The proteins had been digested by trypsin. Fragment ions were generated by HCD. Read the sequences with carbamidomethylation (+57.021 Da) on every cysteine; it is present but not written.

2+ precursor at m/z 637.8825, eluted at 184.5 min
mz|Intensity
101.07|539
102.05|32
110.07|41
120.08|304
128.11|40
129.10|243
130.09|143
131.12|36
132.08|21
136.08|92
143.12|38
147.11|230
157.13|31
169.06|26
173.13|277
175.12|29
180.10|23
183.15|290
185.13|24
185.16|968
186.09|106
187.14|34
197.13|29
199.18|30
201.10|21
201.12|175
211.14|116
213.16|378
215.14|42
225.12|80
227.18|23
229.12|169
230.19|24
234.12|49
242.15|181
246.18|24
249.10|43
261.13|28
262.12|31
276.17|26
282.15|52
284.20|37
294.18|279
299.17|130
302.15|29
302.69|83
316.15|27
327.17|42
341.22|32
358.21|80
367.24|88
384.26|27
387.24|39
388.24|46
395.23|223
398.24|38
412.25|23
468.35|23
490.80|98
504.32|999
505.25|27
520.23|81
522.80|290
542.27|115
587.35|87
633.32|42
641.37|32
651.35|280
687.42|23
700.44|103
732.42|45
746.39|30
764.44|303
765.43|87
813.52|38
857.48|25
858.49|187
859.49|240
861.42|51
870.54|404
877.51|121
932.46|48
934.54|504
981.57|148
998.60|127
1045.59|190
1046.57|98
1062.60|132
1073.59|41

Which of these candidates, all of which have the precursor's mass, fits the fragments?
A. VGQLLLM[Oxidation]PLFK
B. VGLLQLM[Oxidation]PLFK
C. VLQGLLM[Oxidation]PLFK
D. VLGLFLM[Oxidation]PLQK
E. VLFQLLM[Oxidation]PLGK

C
Matched fragment ions of the b and y series: 8 for A, 6 for B, 12 for C, 3 for D and 3 for E.

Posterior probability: 99%
Labelled peaks:
ion	m/z
Imm-Q	101.07
Imm-F	120.08
y1-H2O	129.10
y1-NH3	130.09
y1	147.11
internal-PL-CO	183.15
a2	185.16
internal-QG	186.09
internal-LL-CO	199.18
internal-PL	211.14
b2	213.16
internal-LL	227.18
internal-LQ	242.15
internal-LM[Oxidation]	261.13
y2-H2O	276.17
internal-GLL	284.20
y2	294.18
internal-LQG	299.17
b3	341.22
internal-PLF	358.21
b4	398.24
internal-LQGL	412.25
y4	504.32
internal-M[Oxidation]PLF	505.25
y5-CH4SO	587.35
y5	651.35
y6-CH4SO	700.44
y6	764.44
y7-CH4SO	813.52
y8-CH4SO	870.54
y7	877.51
y8	934.54
b9	981.57
y9-CH4SO	998.60
y9	1062.60